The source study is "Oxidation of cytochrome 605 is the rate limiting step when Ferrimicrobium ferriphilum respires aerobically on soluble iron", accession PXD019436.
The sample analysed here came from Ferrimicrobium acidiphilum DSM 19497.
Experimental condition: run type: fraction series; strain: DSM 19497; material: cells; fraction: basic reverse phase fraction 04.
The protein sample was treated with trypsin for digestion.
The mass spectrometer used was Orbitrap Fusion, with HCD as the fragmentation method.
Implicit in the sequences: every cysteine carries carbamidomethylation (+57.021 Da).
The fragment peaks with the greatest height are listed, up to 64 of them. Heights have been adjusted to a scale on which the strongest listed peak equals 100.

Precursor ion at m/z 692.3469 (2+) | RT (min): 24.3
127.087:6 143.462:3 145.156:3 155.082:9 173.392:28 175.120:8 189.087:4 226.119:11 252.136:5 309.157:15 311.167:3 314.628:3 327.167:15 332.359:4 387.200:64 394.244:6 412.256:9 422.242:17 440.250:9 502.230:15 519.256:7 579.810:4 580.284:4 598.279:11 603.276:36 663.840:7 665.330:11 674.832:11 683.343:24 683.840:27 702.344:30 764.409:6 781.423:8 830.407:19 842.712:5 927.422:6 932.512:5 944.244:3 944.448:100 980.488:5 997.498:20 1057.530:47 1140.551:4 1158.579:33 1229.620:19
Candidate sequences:
#1 GPATINQVTDPDR [firm]
Monoisotopic mass: 1382.6790 Da
Matched intensity: 82%
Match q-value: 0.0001
Precursor neutral mass: 1382.679 Da
Stretches of unproven order: P11-D12
Interpreted peaks:
175.120 y1
387.200 y3
502.230 y4
603.276 y5
702.344 y6
830.407 y7
944.448 y8
1057.530 y9
1158.579 y10
1229.620 y11
663.840 y12^2
155.082 b2
226.119 b3
327.167 b4
440.250 b5
781.423 b8
997.498 b10
927.422 y8-NH3
309.157 b4-H2O
422.242 b5-H2O
665.330 b7-NH3
127.087 a2
412.256 a5
683.343 precursor-H2O^2
683.840 precursor-NH3^2